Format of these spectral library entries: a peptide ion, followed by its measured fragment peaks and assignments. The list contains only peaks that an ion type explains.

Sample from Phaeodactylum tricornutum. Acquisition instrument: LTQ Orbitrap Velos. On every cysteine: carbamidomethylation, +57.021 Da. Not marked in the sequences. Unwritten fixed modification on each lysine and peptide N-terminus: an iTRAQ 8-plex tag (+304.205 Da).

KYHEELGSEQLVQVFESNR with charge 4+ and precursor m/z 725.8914
```text
101.071:7 = Imm-Q
136.076:6 = Imm-Y
175.118:5 = y1
228.134:7 = internal VQ
376.193:13 = y3
431.215:8 = y7-H2O++
505.236:20 = y4
561.304:13 = b9+++
603.989:56 = b10+++
635.277:8 = y5-NH3
641.683:8 = b11+++
648.361:14 = b5++
652.305:60 = y5
704.903:10 = b6++
733.412:9 = b7++
751.374:46 = y6
767.928:9 = b8-H2O++
776.932:13 = b8++
832.947:8 = b9-NH3++
841.452:46 = b9++
862.406:15 = y7-NH3
879.433:70 = y7
905.481:100 = b10++
962.022:24 = b11++
962.525:32 = b11++ iso1
978.501:24 = y8
1011.556:9 = b12++
```
Assignment confidence: 0.99

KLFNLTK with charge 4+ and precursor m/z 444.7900
```text
200.139:3 = internal NL-CO
228.135:2 = internal NL
262.119:7 = internal FN
276.685:6 = y2++
305.215:5 = cleaved tag
369.258:52 = b1++
375.202:3 = internal LFN
425.800:62 = b2++
440.288:11 = precursor-H2O++++
440.539:8 = precursor-NH3++++
451.315:52 = y1
499.333:33 = b3++
534.352:2 = y2-H2O
552.363:47 = y2
556.354:100 = b4++
612.897:12 = b5++
647.437:2 = y3-H2O
665.447:5 = y3
779.492:3 = y4
```
Assignment confidence: 0.99

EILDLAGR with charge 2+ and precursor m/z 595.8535
```text
112.087:17 = Imm-R-NH3
158.092:38 = y1-NH3
175.118:76 = y1
201.122:10 = internal LD-CO
215.113:27 = y2-NH3
229.116:18 = internal LD
232.139:10 = y2
242.149:8 = internal LAG
286.151:16 = y3-NH3
303.176:12 = y3
305.209:7 = cleaved tag
342.201:21 = internal ILD
399.235:8 = y4-NH3
406.256:13 = a1
416.260:100 = y4
434.250:69 = b1
531.288:13 = y5
547.332:25 = b2
644.370:25 = y6
660.408:7 = b3
757.449:29 = y7
775.442:36 = b4
```
Assignment confidence: 0.99